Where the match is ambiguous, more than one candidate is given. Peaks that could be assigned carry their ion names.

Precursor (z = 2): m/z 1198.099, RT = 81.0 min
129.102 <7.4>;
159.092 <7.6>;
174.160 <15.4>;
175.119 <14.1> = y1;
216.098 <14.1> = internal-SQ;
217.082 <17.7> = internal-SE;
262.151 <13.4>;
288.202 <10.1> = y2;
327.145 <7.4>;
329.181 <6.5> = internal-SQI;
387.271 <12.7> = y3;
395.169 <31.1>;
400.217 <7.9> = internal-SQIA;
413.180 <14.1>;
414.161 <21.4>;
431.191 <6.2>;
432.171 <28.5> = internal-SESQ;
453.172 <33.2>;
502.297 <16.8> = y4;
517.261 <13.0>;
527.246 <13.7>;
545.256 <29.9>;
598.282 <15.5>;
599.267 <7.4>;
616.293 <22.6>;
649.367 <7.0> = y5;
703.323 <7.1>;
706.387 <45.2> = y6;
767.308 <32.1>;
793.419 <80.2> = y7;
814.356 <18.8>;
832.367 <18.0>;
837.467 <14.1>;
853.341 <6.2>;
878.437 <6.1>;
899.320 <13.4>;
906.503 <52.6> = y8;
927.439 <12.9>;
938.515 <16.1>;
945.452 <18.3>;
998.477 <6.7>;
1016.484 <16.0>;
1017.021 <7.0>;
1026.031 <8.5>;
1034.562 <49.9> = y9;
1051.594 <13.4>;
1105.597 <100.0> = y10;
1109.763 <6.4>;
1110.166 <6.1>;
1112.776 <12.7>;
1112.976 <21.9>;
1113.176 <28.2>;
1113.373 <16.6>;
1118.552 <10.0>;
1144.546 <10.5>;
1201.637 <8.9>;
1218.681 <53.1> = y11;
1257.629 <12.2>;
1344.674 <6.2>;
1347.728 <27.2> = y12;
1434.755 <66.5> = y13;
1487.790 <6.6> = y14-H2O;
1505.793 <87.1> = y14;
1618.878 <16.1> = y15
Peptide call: GC[Carbamidomethyl]KSESQIASEIAQLSGFDVIR
Conf.: high, 99%
Mods: carbamidomethylation on C2; Theoretical neutral mass: 2394.1849 Da; Cleavages seen: 15 of 21; From protein: Cell surface mannoprotein MP65 (MP65, Q59XX2); Location: 139-160; Protein's organism: Candida albicans; Termini: one end was not made by the enzyme

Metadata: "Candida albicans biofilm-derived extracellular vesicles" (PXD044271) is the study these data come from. The sample was sourced from Candida albicans. Experimental condition: strain: SC5314; material: biofilm-derived extracellular vesicles; medium: RPMI 1640 with HEPES; time: 48 h biofilm growth. The proteins underwent trypsin digestion. Acquisition was done on Q Exactive HF.